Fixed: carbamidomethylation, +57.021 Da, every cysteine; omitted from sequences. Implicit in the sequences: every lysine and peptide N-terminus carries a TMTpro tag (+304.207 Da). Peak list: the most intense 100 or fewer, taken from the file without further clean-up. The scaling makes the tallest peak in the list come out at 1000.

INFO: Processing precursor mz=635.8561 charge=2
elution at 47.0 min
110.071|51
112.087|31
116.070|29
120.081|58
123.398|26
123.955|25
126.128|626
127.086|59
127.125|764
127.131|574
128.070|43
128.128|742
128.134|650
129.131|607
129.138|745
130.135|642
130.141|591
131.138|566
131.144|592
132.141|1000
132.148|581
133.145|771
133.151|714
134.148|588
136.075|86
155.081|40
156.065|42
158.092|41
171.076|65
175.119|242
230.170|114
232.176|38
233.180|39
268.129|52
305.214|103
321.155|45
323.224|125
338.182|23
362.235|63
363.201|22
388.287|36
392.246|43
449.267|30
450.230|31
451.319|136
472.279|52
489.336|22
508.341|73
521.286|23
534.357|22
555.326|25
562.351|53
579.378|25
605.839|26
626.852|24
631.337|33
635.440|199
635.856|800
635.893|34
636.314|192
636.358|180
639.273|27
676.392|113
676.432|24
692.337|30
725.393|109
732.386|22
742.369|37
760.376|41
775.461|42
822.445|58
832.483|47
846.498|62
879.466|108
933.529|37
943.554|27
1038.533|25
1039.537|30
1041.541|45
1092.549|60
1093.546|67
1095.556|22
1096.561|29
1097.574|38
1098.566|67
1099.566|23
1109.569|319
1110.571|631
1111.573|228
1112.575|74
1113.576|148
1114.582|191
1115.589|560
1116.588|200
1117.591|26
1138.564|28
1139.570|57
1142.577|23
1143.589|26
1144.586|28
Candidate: SGINVGTYR
Est. probability: 0.99
Molecular formula: C49[13C]7H92N14[15N]2O17
Monoisotopic mass: 1269.7002 Da
Mass error: -2.0 ppm
Bonds covered: 8 of 8
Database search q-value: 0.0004
Precursor neutral mass: 1269.698 Da
Stretches of unproven order: none
Peak annotations: 112.087 Imm-R-NH3, 126.128 reporter ion, 127.125 reporter ion, 127.131 reporter ion, 128.128 reporter ion, 128.134 reporter ion, 129.131 reporter ion, 129.138 reporter ion, 130.135 reporter ion, 130.141 reporter ion, 131.138 reporter ion, 131.144 reporter ion, 132.141 reporter ion, 132.148 reporter ion, 133.145 reporter ion, 133.151 reporter ion, 134.148 reporter ion, 136.075 Imm-Y, 158.092 y1-NH3, 175.119 y1, 305.214 whole tag, 321.155 y2-NH3, 338.182 y2, 392.246 b1, 449.267 b2, 534.357 a3, 562.351 b3, 626.852 prec-H2O^2, 635.856 prec^2, 636.358 prec^2 M+1, 676.392 b4, 692.337 y6-NH3, 775.461 b5, 822.445 y7, 832.483 b6, 879.466 y8, 933.529 b7

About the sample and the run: The sample was prepared from Homo sapiens. Peptides were produced with trypsin as the protease. Acquisition: HCD on Orbitrap Exploris 480.